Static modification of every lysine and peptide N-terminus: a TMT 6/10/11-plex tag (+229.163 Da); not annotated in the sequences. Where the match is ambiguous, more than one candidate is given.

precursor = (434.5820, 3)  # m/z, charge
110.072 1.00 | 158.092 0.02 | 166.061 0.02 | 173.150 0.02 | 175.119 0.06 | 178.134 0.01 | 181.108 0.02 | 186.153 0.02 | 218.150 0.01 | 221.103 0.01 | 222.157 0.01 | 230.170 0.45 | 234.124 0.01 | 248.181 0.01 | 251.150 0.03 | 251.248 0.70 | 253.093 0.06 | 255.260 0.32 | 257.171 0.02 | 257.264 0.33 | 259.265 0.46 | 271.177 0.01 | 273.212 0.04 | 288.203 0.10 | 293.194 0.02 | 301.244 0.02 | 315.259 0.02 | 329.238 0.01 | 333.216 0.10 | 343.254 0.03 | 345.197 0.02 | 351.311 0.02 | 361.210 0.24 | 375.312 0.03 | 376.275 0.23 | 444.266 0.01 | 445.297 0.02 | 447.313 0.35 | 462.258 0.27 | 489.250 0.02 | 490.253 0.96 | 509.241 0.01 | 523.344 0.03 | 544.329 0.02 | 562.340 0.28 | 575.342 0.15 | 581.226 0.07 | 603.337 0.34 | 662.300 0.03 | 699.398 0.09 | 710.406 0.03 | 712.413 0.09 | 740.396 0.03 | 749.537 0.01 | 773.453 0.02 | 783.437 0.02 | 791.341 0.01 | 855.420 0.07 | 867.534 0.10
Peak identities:
ion	m/z
y1	376.275
y2	447.313
y3	562.340
y4	699.398
b1	361.210
b2	490.253
b3	603.337
b4	740.396
b5	855.420
y3-H2O	544.329
a1	333.216
a2	462.258
a3	575.342
LH internal	251.150
HD internal	253.093
Imm-H	110.072
whole tag	230.170
Possible peptides:
#1 MELHDAK (prob. 99%)
Formula: C51[13C]8H98N12[15N]2O16S; Explained intensity: 62%; Protein: Seed maturation protein (KIW84_042425, A0A9D5ASK2); Location: 57-63; Measured neutral mass: 1300.724 Da; Stretches of unproven order: none

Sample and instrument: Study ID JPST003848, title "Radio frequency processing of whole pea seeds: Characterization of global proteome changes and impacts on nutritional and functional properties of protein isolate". Organism of origin: Lathyrus oleraceus subsp. oleraceus. Sample conditions: material: seed protein isolate. The protein sample was treated with trypsin for digestion. Instrument for these spectra: Q Exactive.